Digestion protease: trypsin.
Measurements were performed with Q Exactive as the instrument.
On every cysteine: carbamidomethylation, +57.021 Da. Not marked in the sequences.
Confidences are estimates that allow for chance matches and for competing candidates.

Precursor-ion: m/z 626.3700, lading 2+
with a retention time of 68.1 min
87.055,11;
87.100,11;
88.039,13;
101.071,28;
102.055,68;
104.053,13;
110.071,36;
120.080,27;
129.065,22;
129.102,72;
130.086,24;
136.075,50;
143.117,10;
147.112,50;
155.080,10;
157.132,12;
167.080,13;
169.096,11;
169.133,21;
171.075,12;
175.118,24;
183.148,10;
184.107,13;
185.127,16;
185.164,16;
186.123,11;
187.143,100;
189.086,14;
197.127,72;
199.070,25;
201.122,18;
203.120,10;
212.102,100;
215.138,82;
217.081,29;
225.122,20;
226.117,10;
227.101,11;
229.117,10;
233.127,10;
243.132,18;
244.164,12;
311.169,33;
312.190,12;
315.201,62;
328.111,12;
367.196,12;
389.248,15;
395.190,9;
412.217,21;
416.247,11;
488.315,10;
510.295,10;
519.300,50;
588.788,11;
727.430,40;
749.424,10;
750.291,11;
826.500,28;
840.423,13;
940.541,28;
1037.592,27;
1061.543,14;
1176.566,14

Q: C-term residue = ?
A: It is lysine (K).

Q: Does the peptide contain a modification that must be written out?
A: Negative.

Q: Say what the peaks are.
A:
147.112,y1 +K
315.201,y3 +PA
416.247,y4 +T
727.430,y7 +TPL
826.500,y8 +V
940.541,y9 +N
1037.592,y10 +P
519.300,y10 2+
215.138,b2 +TI
312.190,b3 +P
129.102,y1-H2O
130.086,y1-NH3
201.122,y2-NH3
510.295,y10-H2O 2+
197.127,b2-H2O
187.143,a2
311.169,PNV internal
412.217,PNVT internal
87.055,immonium N

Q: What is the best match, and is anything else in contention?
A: TIPNVTPLTPAK
Estimated confidence: 0.99
Alternatives: none close
Looks chimeric with: EIESEIDSEEDLVNKK, charge 3, m/z 626.31; its peaks: b2 243.132, y3 389.248, y4 488.315, y9 1061.543, y10 1176.566